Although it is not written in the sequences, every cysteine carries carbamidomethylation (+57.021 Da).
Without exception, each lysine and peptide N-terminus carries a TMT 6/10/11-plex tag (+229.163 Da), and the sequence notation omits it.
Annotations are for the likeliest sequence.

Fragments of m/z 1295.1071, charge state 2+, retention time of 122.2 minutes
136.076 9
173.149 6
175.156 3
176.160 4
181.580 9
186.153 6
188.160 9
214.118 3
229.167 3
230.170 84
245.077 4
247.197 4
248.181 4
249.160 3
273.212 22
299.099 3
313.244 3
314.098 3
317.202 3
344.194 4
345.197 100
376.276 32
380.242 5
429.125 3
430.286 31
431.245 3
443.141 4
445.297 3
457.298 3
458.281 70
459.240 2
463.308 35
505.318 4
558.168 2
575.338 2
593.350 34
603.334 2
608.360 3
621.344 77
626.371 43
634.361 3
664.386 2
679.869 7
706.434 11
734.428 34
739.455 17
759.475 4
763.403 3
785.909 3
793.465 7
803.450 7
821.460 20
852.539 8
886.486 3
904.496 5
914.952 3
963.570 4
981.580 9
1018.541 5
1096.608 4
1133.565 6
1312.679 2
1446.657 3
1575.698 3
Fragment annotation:
m/z 376.276: y(1)
m/z 463.308: y(2)
m/z 626.371: y(3)
m/z 739.455: y(4)
m/z 852.539: y(5)
m/z 981.580: y(6)
m/z 1096.608: y(7)
m/z 345.197: b(1)
m/z 458.281: b(2)
m/z 621.344: b(3)
m/z 734.428: b(4)
m/z 821.460: b(5)
m/z 445.297: y(2)-H2O
m/z 608.360: y(3)-H2O
m/z 963.570: y(6)-H2O
m/z 603.334: b(3)-H2O
m/z 803.450: b(5)-H2O
m/z 904.496: b(6)-CH4SO
m/z 1018.541: b(7)-CH4SO
m/z 1133.565: b(8)-CH4SO
m/z 317.202: a(1)
m/z 430.286: a(2)
m/z 593.350: a(3)
m/z 706.434: a(4)
m/z 793.465: a(5)
m/z 245.077: int. ED
m/z 136.076: imm Y
m/z 230.170: tag ion
Leading candidate: DLYLSM(+15.99)NDS(+79.97)EDELIYSK (likely, 65%) / DLYLS(+79.97)M(+15.99)NDSEDELIYSK (unlikely, 35%)
Positional isomers that this scan does not fully resolve.
Organism: Plasmodium falciparum

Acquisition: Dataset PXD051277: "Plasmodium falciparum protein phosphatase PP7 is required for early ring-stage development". The sample analysed here came from Plasmodium falciparum 3D7. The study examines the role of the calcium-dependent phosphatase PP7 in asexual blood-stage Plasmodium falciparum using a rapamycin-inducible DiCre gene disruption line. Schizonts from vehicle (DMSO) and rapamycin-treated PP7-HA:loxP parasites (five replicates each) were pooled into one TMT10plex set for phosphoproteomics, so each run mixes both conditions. Sample conditions: strain: 3D7 DiCre PP7-HA:loxP; material: schizonts (saponin-lysed parasite pellet); medium: RPMI 1640 with Albumax II in human erythrocytes; extract: SMOAC phosphopeptide enrichment, basic reversed-phase fractionation; tmt channels: vehicle (DMSO) vs rapamycin-induced PP7 disruption, 5 each; fraction: fraction 4. Protein cleavage by trypsin. Mass spectrometer Orbitrap Eclipse, fragmentation HCD.